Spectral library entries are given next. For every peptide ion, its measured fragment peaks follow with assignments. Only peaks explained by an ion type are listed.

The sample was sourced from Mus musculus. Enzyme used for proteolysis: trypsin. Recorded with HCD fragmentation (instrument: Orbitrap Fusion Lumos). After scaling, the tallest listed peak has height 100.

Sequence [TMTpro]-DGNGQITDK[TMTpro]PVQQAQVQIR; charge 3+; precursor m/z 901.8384
175.119 26 (y1+), 305.215 16 (cleaved tag), 420.243 26 (b1+), 591.309 9 (b3+), 714.423 16 (y6+),
769.424 15 (b9++), 776.388 31 (b5+), 799.988 30 (y11++), 842.485 19 (y7+), 970.544 21 (y8+),
1069.605 13 (y9+), 1105.547 29 (b8+), 1166.664 100 (y10+)
ID confidence: secure

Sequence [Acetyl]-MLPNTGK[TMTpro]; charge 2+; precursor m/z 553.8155
184.108 16 (int(PN-CO)), 188.103 5 (int(NT-CO)), 212.103 78 (int(PN)), 216.098 8 (int(NT)), 287.142 6 (b2+),
305.214 10 (cleaved tag), 313.151 25 (int(PNT)), 353.214 33 (y4-H2O++), 353.706 16 (y4-NH3++), 401.741 47 (y5-H2O++),
402.233 38 (y5-NH3++), 410.746 41 (y5++), 451.320 41 (y1+), 508.341 99 (y2+), 591.378 8 (y3-H2O+),
609.389 100 (y3+), 705.422 13 (y4-H2O+), 706.406 29 (y4-NH3+), 723.432 62 (y4+), 802.476 6 (y5-H2O+),
803.457 7 (y5-NH3+), 820.485 36 (y5+)
ID confidence: secure